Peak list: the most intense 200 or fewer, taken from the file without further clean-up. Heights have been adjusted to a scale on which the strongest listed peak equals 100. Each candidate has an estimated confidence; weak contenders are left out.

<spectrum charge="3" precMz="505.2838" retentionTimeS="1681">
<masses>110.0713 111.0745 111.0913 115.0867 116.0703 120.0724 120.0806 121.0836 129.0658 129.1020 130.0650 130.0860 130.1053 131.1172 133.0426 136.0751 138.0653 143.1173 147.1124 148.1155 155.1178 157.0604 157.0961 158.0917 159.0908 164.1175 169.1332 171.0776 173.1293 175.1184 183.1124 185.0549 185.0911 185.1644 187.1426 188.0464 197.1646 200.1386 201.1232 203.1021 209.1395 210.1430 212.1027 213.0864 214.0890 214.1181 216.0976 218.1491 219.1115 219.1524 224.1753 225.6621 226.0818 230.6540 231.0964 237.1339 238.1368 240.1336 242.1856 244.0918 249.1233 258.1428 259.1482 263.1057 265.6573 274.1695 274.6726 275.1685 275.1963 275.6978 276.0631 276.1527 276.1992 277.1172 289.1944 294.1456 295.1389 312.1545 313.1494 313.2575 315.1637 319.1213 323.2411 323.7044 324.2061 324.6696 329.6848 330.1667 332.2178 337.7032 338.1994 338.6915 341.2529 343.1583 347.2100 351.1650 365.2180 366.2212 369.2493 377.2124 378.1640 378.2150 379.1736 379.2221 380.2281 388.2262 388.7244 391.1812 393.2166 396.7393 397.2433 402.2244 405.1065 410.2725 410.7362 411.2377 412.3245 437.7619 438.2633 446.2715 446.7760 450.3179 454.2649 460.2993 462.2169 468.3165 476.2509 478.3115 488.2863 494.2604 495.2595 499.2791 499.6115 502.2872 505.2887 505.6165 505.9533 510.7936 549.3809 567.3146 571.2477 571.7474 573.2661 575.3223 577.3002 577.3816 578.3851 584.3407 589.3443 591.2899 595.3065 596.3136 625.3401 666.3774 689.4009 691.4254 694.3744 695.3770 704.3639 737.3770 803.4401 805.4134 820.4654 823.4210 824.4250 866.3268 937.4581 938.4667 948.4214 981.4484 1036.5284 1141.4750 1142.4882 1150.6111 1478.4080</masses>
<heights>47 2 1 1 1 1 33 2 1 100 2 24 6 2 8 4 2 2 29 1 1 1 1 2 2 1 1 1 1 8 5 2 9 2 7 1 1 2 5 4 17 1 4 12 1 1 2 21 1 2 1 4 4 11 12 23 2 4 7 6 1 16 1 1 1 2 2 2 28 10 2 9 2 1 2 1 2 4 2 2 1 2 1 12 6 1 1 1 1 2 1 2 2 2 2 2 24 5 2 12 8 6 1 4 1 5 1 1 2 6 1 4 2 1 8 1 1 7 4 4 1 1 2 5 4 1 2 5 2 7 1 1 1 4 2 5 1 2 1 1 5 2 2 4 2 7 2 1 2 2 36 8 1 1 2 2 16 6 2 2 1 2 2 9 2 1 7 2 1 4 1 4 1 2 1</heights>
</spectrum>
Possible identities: {"HVKLVNEVTEFAK": "99%"}
Modified residues: none; Theoretical neutral mass: 1512.8300 Da; Mass error: -0.3 ppm; Bonds covered: 10 of 12; Protein: Albumin (ALB, P02768); Position in protein: 63-75; Measured neutral mass: 1512.830 Da; Stretches of unproven order: H1-V2, K3-L4
Ions assigned: H immonium 110.07, H immonium iso1 111.07, F immonium 120.08, F immonium iso1 121.08, y1-H2O 129.10, y1-NH3 130.09, y1-H2O iso1 130.11, y1 147.11, y1 iso1 148.12, y3^2+ 183.11, y2-H2O 200.14, y2-NH3 201.12, internal TE-CO 203.10, a2 209.14, a2 iso1 210.14, internal TE-H2O 213.09, internal TE-H2O iso1 214.09, internal VN 214.12, internal NE-CO 216.10, y2 218.15, internal FA 219.11, y2 iso1 219.15, internal NE-H2O 226.08, b4-H2O^2+ 230.65, internal TE 231.10, b2 237.13, b2 iso1 238.14, internal KL 242.19, internal NE 244.09, internal EF-CO 249.12, internal EF 277.12, b5^2+ 289.19, internal EVT-H2O 312.15, internal EVT 330.17, b6-NH3^2+ 337.70, internal VKL 341.25, internal VNE 343.16, y3 365.22, y3 iso1 366.22, internal TEF 378.16, b7-NH3^2+ 402.22, b7^2+ 410.74, b7^2+ iso1 411.24, a4 450.32, b4-H2O 460.30, y4-H2O 476.25, b4 478.31, y4 494.26, y4 iso1 495.26, p-H2O^3+ 499.28, p-NH3^3+ 499.61, b9^2+ 510.79, y5-H2O 577.30, b5 577.38, b5 iso1 578.39, y5 595.31, y5 iso1 596.31, b6 691.43, y6 694.37, y6 iso1 695.38, b7-NH3 803.44, y7-H2O 805.41, b7 820.47, y7 823.42, y7 iso1 824.43, y8 937.46, y8 iso1 938.47, y9 1036.53

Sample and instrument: The sample was sourced from Homo sapiens. Recorded for this sample: material: urine; clinical group: healthy; extract: protein fraction (ultrafiltration retentate, digested); fraction: fraction 7-9; method: LC-MS/MS, Q Exactive. Precursor fragmentation: HCD.